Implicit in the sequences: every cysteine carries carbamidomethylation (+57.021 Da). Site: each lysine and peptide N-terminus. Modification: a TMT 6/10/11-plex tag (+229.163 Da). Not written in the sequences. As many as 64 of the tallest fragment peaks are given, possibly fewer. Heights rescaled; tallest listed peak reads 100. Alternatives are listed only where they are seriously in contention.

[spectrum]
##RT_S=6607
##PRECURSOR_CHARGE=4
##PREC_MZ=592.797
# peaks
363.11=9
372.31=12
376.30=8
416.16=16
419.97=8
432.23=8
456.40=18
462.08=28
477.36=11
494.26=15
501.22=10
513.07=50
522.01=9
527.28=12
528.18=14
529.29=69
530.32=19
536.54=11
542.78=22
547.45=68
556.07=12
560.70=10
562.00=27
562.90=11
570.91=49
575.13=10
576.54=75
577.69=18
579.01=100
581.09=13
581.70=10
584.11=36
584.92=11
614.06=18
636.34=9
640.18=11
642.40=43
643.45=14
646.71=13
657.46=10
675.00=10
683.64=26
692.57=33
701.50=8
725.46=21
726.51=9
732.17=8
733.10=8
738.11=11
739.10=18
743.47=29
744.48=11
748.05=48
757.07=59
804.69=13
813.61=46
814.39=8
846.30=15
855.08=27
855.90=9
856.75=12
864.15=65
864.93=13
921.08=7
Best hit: EGIITIESQDGGPFPQLGSR and a calcium ion in place of two protons (+37.947 Da), position not fixed by the fragments
Conf.: 90%
Measured neutral mass: 2367.159 Da
Fragment annotation:
432.23,y4
657.46,y6
692.57,y13 2+
757.07,y14 2+
813.61,y15 2+
864.15,y16 2+
416.16,b2
529.29,b3
642.40,b4
743.47,b5
501.22,a3
725.46,b5-H2O or b12-H2O 2+
856.75,b14 2+ or b6
530.32,b3 isotope
643.45,b4 isotope
744.48,b5 isotope

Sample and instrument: The biological material was derived from Homo sapiens. Experimental condition: fraction: 2. Proteins were cut into peptides with trypsin. Acquisition details: instrument Orbitrap Fusion Lumos, fragmentation CID. Low-resolution MS/MS; allow 0.5 m/z on fragment masses.